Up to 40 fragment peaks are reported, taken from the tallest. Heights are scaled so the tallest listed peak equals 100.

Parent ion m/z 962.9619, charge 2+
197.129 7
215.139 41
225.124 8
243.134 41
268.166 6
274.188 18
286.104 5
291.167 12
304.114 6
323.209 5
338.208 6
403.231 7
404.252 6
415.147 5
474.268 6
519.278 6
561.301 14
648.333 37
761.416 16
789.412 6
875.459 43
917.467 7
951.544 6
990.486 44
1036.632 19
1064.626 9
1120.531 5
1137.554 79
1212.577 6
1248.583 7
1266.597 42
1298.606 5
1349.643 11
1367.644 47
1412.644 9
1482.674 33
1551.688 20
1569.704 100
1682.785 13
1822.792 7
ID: ELISDTEFDNLSSAEVR
Est. probability: 99%
Modified residues: none
Elemental formula: C81H129N21O33
Precursor error: +1.6 ppm
Bonds covered: 14 of 16
Species: Saccharomyces cerevisiae
Observed mass: 1923.909 Da
Marked peaks:
- y2, 274.188
- y3, 403.231
- y4, 474.268
- y5, 561.301
- y6, 648.333
- y7, 761.416
- y8, 875.459
- y9, 990.486
- y10, 1137.554
- y11, 1266.597
- y12, 1367.644
- y13, 1482.674
- y14, 1569.704
- y15, 1682.785
- b2, 243.134
- y10-NH3, 1120.531
- y11-H2O, 1248.583
- y12-H2O, 1349.643
- y14-H2O, 1551.688
- b2-H2O, 225.124
- b3-H2O, 338.208
- a2, 215.139
- SDT-H2O internal, 286.104
- SDT internal, 304.114

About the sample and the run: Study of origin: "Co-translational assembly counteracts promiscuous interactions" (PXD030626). The sample was obtained from Saccharomyces cerevisiae. The sample: material: affinity pull-down eluate. Digestion protease: trypsin. Tandem mass spectra were obtained on Orbitrap Fusion Lumos. Where isotope peaks gave a fragment's charge, it was converted to its singly charged m/z.